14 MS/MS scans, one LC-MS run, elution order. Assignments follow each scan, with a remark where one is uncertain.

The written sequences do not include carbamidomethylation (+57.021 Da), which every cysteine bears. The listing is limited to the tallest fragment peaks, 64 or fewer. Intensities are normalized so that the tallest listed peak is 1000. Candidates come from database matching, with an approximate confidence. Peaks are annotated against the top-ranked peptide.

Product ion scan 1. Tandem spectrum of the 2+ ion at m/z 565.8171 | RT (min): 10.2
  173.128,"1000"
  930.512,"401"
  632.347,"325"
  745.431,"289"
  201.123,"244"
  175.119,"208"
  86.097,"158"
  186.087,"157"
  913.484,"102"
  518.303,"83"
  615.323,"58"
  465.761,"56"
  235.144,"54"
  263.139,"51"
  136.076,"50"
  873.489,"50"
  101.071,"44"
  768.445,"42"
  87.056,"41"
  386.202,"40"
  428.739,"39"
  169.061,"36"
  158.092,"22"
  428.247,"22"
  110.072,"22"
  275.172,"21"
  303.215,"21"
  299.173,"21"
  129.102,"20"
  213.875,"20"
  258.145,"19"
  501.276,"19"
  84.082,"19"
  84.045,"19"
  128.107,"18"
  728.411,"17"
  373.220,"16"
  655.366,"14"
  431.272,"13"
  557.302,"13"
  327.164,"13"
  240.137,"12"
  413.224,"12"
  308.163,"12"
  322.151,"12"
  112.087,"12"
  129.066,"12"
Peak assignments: 175.119: y1, 303.215: y2, 431.272: y3, 518.303: y4, 632.347: y5, 745.431: y6, 373.220: y6++, 873.489: y7, 930.512: y8, 465.761: y8++, 201.123: b2, 258.145: b3, 386.202: b4, 158.092: y1-NH3, 501.276: y4-NH3, 615.323: y5-NH3, 308.163: y5-NH3++, 728.411: y6-NH3, 428.247: y7-H2O++, 428.739: y7-NH3++, 913.484: y8-NH3, 240.137: b3-H2O, 173.128: a2, 557.302: p-NH3++, 186.087: internal GQ, 299.173: internal IGQ, 84.045: imm(Q-NH3), 84.082: imm(K-NH3), 86.097: imm(L/I), 87.056: imm(N), 101.071: imm(Q), 112.087: imm(R-NH3)
Putative peptide: SIGQINSQKR
Conf.: near certain

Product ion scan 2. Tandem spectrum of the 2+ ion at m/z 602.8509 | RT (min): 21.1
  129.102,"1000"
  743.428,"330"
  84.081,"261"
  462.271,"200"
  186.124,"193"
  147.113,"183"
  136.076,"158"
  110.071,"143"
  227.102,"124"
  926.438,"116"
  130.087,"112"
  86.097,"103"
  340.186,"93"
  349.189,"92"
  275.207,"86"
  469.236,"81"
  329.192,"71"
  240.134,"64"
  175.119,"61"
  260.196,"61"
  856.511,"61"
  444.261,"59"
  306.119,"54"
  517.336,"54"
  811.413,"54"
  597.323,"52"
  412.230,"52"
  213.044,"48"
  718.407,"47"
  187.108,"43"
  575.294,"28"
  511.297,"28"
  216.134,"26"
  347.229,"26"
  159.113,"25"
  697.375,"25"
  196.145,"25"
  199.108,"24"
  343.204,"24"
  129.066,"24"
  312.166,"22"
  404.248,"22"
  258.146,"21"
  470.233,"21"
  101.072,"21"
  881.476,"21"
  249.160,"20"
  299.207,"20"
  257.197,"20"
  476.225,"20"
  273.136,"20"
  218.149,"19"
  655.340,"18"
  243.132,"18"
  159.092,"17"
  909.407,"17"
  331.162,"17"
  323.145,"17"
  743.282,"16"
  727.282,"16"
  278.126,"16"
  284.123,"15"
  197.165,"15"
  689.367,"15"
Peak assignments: 147.113: y1, 275.207: y2, 404.248: y3, 517.336: y4, 743.428: y6, 856.511: y7, 349.189: b3, 462.271: b4, 129.102: y1-H2O, 130.087: y1-NH3, 257.197: y2-H2O, 444.261: b4-H2O, 299.207: internal GKI, 340.186: internal IPE, 597.323: internal PELEK, 84.081: imm(K-NH3), 86.097: imm(L/I), 136.076: imm(Y)
Putative peptide: YGKIPELEKK
Conf.: near certain

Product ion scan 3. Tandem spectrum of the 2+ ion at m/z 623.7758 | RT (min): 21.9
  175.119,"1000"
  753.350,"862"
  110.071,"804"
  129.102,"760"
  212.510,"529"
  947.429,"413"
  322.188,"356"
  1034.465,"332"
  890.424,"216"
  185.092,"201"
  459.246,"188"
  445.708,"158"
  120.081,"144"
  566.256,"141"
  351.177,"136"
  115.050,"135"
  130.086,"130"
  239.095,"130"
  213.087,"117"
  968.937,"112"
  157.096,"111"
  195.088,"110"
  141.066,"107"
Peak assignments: 175.119: y1, 322.188: y2, 459.246: y3, 753.350: y5, 445.708: y6++, 947.429: y7, 1034.465: y8, 566.256: y9++, 213.087: b2, 185.092: a2, 195.088: internal GH, 110.071: imm(H), 120.081: imm(F)
Putative peptide: DPSGHMYHFR
Conf.: near certain

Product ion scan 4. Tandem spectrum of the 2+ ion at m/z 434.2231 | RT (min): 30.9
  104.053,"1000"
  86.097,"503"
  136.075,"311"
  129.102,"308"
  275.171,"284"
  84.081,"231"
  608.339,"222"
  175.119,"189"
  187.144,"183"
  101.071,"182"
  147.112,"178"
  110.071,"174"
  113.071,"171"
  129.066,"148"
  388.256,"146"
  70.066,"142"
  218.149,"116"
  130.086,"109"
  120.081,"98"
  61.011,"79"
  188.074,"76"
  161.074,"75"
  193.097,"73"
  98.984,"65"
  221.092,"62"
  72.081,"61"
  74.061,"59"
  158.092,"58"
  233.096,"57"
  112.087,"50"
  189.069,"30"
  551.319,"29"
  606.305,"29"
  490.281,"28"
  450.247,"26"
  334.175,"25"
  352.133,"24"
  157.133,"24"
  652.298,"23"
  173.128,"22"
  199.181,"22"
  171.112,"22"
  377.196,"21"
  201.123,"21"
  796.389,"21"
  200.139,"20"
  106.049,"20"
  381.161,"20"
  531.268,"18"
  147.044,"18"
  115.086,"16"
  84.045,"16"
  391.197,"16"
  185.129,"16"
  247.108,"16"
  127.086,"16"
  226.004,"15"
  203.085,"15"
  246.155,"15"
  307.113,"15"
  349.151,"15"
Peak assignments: 147.112: y1, 218.149: y2, 275.171: y3, 388.256: y4, 551.319: y5, 608.339: y6, 129.066: b2, 129.102: y1-H2O, 130.086: y1-NH3, 200.139: y2-H2O, 201.123: y2-NH3, 101.071: a2, 161.074: internal GM-CO, 171.112: internal LG, 189.069: internal GM, 193.097: internal GY-CO, 221.092: internal GY, 334.175: internal GYL, 352.133: internal MGY, 391.197: internal GYLG, 84.081: imm(K-NH3), 86.097: imm(L/I), 104.053: imm(M), 136.075: imm(Y)
Putative peptide: AGMGYLGAK
Conf.: near certain

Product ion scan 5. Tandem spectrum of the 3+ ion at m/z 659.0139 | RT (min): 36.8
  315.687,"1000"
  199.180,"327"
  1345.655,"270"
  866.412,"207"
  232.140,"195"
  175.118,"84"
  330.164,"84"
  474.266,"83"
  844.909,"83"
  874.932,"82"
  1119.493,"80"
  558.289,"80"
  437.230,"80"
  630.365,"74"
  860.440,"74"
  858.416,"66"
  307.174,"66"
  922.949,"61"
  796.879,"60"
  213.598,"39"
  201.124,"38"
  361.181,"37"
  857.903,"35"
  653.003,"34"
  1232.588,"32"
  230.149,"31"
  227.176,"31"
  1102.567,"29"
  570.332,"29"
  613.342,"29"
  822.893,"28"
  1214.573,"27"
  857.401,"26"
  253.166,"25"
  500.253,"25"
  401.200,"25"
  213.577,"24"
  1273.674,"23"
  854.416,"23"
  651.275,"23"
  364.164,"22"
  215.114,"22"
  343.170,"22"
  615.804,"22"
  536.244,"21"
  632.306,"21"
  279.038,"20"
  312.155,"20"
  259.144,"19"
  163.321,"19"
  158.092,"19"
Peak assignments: 175.118: y1, 232.140: y2, 361.181: y3, 259.144: y4++, 630.365: y5, 315.687: y5++, 437.230: y7++, 558.289: y9++, 615.804: y10++, 874.932: y15++, 227.176: b2, 860.440: b8, 1102.567: b10, 1345.655: b12, 158.092: y1-NH3, 215.114: y2-NH3, 343.170: y3-H2O, 500.253: y4-NH3, 613.342: y5-NH3, 307.174: y5-NH3++, 822.893: y14-NH3++, 866.412: y15-NH3++, 922.949: y16-NH3++, 199.180: a2, 653.003: p-H2O+++, 201.124: internal IS
Putative peptide: IISSTSRDLEQDIREGR
Conf.: near certain

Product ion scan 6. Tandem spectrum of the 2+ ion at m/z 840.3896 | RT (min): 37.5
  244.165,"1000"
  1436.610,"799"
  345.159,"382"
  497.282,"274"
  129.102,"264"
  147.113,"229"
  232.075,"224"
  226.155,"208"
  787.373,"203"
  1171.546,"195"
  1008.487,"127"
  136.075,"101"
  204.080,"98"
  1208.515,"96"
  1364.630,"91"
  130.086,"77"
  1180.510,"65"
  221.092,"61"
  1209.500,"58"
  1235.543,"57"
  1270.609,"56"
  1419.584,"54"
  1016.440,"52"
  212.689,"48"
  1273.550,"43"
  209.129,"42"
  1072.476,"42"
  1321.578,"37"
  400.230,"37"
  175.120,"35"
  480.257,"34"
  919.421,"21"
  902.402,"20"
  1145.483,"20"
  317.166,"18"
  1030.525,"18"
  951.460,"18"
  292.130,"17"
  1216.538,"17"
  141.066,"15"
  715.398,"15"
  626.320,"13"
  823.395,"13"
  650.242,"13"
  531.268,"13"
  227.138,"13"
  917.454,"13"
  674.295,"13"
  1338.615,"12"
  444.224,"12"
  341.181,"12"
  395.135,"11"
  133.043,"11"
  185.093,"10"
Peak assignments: 147.113: y1, 244.165: y2, 917.454: y7, 1030.525: y8, 221.092: b2, 292.130: b3, 650.242: b6, 919.421: b8, 1208.515: b10, 1321.578: b11, 1436.610: b12, 129.102: y1-H2O, 130.086: y1-NH3, 226.155: y2-H2O, 227.138: y2-NH3, 341.181: y3-H2O, 902.402: b8-NH3, 1419.584: b12-NH3, 1180.510: a10, 133.043: imm(C(cam)), 136.075: imm(Y)
Putative peptide: YGAENDIRCEIDPK
Conf.: near certain

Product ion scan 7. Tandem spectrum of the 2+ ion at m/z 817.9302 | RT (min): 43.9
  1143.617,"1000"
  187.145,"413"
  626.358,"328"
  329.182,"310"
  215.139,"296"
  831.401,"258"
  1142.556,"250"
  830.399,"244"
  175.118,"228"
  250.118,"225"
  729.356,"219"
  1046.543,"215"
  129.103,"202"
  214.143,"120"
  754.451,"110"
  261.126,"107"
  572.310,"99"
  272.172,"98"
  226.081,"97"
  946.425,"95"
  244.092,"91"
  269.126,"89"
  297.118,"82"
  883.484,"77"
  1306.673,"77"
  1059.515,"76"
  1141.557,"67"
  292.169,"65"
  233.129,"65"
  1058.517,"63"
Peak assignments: 175.118: y1, 272.172: y2, 626.358: y6, 754.451: y7, 1143.617: y10, 572.310: y10++, 1306.673: y11, 215.139: b2, 329.182: b3, 187.145: a2
Putative peptide: TLNYPYEKGPLSPR
Conf.: near certain

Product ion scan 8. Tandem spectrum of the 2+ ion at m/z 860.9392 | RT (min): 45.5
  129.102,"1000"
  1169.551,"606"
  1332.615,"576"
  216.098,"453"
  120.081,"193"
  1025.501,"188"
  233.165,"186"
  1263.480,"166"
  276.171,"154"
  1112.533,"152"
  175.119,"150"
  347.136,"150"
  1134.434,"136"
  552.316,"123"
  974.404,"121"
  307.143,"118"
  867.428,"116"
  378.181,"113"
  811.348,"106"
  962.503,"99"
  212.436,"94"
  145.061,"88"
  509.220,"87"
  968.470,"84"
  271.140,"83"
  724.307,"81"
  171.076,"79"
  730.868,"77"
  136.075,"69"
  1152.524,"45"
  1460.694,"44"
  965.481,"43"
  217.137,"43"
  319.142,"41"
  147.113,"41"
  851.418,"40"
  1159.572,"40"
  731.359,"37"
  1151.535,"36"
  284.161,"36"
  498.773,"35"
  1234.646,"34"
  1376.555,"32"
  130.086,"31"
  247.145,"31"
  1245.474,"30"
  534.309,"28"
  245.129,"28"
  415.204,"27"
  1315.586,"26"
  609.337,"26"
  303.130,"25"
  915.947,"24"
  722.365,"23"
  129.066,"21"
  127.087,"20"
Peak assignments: 175.119: y1, 867.428: y8, 968.470: y9, 1025.501: y10, 1169.551: y12, 1332.615: y13, 552.316: b4, 609.337: b5, 1112.533: b11, 1151.535: y12-H2O, 1152.524: y12-NH3, 1315.586: y13-NH3, 534.309: b4-H2O, 233.165: a2, 145.061: internal GS, 216.098: internal GTG, 276.171: internal FK, 303.130: internal GSGT, 120.081: imm(F), 136.075: imm(Y)
Putative peptide: LFKYGSGTGSNFSSLR
Conf.: near certain

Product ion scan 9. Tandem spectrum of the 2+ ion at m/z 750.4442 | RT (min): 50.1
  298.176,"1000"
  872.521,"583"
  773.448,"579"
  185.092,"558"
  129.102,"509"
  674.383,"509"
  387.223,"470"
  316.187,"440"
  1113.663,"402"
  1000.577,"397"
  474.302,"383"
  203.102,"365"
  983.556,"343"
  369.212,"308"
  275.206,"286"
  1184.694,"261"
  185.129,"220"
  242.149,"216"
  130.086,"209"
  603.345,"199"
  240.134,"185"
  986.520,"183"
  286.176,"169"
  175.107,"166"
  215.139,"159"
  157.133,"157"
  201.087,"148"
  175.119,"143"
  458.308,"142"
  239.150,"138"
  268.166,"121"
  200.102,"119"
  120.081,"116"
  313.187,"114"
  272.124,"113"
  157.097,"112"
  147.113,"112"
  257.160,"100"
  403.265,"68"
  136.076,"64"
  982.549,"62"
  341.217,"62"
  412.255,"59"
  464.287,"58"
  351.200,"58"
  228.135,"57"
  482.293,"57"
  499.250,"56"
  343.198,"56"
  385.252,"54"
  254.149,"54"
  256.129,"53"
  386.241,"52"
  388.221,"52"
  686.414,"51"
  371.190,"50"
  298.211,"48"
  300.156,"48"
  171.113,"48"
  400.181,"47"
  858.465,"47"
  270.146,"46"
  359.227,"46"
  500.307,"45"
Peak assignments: 147.113: y1, 275.206: y2, 403.265: y3, 474.302: y4, 603.345: y5, 674.383: y6, 773.448: y7, 872.521: y8, 1000.577: y9, 1113.663: y10, 1184.694: y11, 203.102: b2, 316.187: b3, 387.223: b4, 500.307: b5, 129.102: y1-H2O, 130.086: y1-NH3, 385.252: y3-H2O, 386.241: y3-NH3, 983.556: y9-NH3, 185.092: b2-H2O, 298.176: b3-H2O, 369.212: b4-H2O, 482.293: b5-H2O, 175.107: a2, 359.227: a4, 157.133: internal LA-CO, 171.113: internal VA, 185.129: internal LA, 200.102: internal AQ, 201.087: internal AE, 215.139: internal TL, 228.135: internal QV, 242.149: internal LQ, 257.160: internal QK, 268.166: internal TLA-H2O, 272.124: internal AEA, 286.176: internal TLA, 298.211: internal LAL, 300.156: internal VAE, 313.187: internal ALQ, 341.217: internal LQV, 371.190: internal VAEA, 400.181: internal AEAQ, 412.255: internal ALQV
Putative peptide: TTLALQVVAEAQKK
Conf.: near certain

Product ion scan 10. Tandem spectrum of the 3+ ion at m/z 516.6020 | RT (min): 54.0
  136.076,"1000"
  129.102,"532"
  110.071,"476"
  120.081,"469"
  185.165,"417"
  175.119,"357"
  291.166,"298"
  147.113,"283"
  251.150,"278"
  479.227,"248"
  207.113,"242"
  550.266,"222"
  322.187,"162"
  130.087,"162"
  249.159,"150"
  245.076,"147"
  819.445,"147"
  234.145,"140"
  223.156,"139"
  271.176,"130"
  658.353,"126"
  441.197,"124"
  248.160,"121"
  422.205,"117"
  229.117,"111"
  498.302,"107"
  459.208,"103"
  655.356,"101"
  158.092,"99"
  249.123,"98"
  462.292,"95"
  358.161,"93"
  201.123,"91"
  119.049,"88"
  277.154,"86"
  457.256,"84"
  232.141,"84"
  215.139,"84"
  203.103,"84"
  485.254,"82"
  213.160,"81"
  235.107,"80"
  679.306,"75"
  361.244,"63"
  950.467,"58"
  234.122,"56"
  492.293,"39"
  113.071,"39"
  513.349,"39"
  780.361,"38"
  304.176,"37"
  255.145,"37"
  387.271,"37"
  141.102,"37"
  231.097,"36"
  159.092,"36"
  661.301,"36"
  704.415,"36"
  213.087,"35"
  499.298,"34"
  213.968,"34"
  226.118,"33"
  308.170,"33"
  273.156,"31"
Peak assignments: 147.113: y1, 234.145: y2, 291.166: y3, 422.205: y4, 479.227: y5, 550.266: y6, 679.306: y7, 780.361: y8, 950.467: y10, 235.107: b2, 485.254: b4, 655.356: b6, 129.102: y1-H2O, 130.087: y1-NH3, 273.156: y3-H2O, 661.301: y7-H2O, 234.122: b4-H2O++, 207.113: a2, 457.256: a4, 203.103: internal TE-CO, 213.087: internal TE-H2O, 215.139: internal LT, 223.156: internal LH-CO, 231.097: internal TE, 251.150: internal LH, 308.170: internal HLG, 322.187: internal ALH, 110.071: imm(H), 136.076: imm(Y)
Putative peptide: YALHLGLTEAGMGSK
Conf.: near certain
Probably co-isolated: VLDELTLTK/2 at m/z 516.30, with 213.160: b2, 248.160: y2, 361.244: y3, 462.292: y4, 704.415: y6, 819.445: y7

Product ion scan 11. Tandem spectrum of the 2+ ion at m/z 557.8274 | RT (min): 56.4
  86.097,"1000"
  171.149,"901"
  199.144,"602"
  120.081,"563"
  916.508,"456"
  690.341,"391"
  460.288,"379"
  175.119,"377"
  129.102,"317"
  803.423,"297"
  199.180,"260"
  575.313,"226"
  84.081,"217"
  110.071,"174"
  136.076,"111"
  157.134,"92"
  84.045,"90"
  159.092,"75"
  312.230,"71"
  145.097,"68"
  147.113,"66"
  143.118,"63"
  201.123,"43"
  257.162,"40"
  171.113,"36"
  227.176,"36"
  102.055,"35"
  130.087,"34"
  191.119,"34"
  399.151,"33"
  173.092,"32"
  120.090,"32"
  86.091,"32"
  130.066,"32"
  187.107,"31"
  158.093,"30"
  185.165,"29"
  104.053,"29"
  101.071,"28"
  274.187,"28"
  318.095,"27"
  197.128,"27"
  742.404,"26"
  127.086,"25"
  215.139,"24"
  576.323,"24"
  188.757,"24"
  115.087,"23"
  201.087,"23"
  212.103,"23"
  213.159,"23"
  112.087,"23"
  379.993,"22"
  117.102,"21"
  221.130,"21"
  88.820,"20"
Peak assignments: 175.119: y1, 274.187: y2, 460.288: y4, 575.313: y5, 690.341: y6, 803.423: y7, 916.508: y8, 199.144: b2, 312.230: b3, 742.404: b7, 158.093: y1-NH3, 257.162: y2-NH3, 171.149: a2, 185.165: internal VL-CO, 187.107: internal SV, 199.180: internal LI-CO, 213.159: internal VL, 227.176: internal LI, 318.095: internal DDS, 86.097: imm(L/I), 112.087: imm(R-NH3)
Putative peptide: VVLIDDSVVR
Conf.: near certain

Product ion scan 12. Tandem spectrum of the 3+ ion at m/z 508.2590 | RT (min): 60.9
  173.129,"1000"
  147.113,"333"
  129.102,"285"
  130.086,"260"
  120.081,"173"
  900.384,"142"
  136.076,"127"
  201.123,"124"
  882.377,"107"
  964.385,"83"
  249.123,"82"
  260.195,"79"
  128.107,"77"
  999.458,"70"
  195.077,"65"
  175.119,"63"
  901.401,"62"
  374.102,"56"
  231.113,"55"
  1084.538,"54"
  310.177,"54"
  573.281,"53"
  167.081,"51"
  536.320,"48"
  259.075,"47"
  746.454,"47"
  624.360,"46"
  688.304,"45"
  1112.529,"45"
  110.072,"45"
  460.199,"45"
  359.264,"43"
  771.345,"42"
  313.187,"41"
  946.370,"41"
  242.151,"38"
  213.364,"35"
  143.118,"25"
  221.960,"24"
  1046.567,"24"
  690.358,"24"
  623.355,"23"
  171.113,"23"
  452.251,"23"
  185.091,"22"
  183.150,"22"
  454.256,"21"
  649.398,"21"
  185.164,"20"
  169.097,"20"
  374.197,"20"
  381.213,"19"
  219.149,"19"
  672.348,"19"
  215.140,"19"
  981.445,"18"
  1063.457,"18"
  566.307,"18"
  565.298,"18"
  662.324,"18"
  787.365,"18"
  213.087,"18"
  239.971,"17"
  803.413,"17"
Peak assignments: 147.113: y1, 260.195: y2, 359.264: y3, 1046.567: y9, 201.123: b2, 129.102: y1-H2O, 130.086: y1-NH3, 173.129: a2, 460.199: internal MRGD
Putative peptide: SLEM(ox)DIMRGDVLK
Conf.: likely
Could also be: SLEMDIM(ox)RGDVLK [long shot]

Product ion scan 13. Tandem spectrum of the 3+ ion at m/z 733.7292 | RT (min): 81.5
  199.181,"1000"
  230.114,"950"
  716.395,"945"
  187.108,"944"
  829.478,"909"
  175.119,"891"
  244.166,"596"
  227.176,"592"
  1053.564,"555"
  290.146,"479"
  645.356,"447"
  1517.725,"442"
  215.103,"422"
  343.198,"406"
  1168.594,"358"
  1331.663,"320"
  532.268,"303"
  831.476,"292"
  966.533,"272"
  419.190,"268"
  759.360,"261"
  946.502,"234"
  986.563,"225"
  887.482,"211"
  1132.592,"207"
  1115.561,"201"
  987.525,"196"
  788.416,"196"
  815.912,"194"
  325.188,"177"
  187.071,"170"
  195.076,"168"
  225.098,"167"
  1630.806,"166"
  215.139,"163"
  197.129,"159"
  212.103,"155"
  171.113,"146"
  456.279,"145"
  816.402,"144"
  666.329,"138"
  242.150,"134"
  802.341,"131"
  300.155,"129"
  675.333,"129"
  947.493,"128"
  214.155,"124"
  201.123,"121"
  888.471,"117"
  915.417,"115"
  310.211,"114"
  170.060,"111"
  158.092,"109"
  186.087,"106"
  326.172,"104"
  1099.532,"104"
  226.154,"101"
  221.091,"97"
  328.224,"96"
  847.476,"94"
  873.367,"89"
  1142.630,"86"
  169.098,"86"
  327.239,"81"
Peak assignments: 175.119: y1, 290.146: y2, 419.190: y3, 532.268: y4, 645.356: y5, 716.395: y6, 829.478: y7, 966.533: y8, 1053.564: y9, 1168.594: y10, 1331.663: y11, 666.329: y11++, 1517.725: y13, 759.360: y13++, 1630.806: y14, 815.912: y14++, 227.176: b2, 328.224: b3, 456.279: b4, 158.092: y1-NH3, 310.211: b3-H2O, 946.502: b17-H2O++, 199.181: a2, 171.113: internal LG, 187.071: internal GE, 197.129: internal LT-H2O, 212.103: internal TQ-H2O, 214.155: internal QL-CO, 215.139: internal LT, 225.098: internal SH, 230.114: internal TQ, 242.150: internal QL, 300.155: internal LGE, 325.188: internal LTQ-H2O, 343.198: internal LTQ
Putative peptide: LLTQLLGEYDSHLALIEDR
Conf.: near certain

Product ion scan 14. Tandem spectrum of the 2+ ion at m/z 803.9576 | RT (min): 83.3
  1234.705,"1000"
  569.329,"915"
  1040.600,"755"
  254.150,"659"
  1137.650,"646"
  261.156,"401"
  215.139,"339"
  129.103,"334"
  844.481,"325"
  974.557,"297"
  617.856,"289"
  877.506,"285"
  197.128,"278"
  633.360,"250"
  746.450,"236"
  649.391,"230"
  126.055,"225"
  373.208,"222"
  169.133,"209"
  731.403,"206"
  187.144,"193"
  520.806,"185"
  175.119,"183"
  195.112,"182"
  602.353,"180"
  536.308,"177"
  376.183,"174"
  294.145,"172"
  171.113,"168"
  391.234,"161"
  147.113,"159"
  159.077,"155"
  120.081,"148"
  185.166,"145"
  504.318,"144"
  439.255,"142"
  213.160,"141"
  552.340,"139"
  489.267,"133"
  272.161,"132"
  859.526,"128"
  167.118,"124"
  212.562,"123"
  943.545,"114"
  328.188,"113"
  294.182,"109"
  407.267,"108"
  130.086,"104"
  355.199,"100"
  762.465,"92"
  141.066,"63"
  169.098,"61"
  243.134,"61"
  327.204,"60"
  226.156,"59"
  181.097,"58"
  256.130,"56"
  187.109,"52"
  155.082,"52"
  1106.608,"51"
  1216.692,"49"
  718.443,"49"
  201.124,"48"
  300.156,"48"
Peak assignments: 147.113: y1, 261.156: y3, 376.183: y4, 489.267: y5, 943.545: y9, 1040.600: y10, 520.806: y10++, 1137.650: y11, 569.329: y11++, 1234.705: y12, 617.856: y12++, 159.077: b2, 272.161: b3, 373.208: b4, 129.103: y1-H2O, 130.086: y1-NH3, 187.109: y2-NH3, 1216.692: y12-H2O, 141.066: b2-H2O, 254.150: b3-H2O, 355.199: b4-H2O, 167.118: internal PP-CO, 185.166: internal VI-CO, 187.144: internal TL-CO, 195.112: internal PP, 197.128: internal TL-H2O, 213.160: internal VI, 215.139: internal TL, 243.134: internal LE, 328.188: internal VID, 552.340: internal PLLEV, 649.391: internal PPLLEV
Putative peptide: GTLTPPPLLEVIDGGK
Conf.: near certain

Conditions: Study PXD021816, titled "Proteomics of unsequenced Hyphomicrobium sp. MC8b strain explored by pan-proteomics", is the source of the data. The sample analysed here came from Hyphomicrobium sp. MC8b. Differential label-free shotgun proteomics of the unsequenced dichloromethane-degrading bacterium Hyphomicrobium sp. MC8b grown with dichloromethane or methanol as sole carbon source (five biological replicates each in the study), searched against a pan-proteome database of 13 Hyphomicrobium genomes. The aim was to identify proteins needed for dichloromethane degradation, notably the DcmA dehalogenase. Sample conditions: strain: MC8b; material: cells; medium: mineral minimal medium; time: exponential phase; genome: PRJEB40967. The digestion used trypsin. The mass spectrometer was Q Exactive HF.